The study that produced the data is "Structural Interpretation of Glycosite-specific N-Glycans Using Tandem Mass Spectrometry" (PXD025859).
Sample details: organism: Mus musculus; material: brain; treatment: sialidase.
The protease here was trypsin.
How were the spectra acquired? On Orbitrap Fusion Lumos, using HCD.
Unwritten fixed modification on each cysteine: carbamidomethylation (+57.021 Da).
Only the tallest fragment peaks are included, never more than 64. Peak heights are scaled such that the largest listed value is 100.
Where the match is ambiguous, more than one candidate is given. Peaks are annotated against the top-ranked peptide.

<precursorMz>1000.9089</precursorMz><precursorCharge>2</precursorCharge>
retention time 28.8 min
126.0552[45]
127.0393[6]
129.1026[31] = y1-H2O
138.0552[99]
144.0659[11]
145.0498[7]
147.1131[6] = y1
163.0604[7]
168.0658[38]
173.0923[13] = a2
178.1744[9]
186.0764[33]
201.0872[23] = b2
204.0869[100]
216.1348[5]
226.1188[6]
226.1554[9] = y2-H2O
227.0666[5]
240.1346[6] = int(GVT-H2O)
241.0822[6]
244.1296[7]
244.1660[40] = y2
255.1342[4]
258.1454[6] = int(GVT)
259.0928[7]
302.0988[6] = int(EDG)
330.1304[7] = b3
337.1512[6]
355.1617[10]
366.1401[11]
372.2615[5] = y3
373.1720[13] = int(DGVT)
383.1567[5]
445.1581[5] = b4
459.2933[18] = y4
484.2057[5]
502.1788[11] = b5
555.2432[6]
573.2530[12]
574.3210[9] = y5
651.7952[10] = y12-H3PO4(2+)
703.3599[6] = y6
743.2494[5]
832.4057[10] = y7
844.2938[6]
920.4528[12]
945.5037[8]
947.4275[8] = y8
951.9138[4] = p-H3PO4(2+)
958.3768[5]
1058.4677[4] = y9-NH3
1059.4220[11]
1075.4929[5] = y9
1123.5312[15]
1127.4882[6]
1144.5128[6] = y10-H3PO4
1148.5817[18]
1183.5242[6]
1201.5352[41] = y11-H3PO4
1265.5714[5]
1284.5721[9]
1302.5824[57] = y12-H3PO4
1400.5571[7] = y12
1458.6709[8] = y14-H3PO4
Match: AEEDGVTGS[Phospho]QDEEDSKPK, 99%
PTMs: phosphorylation on S9; Bonds covered: 14 of 17; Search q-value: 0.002; Cleavage: one end was not made by the enzyme; Stretches of unproven order: A1-E2, T7-S9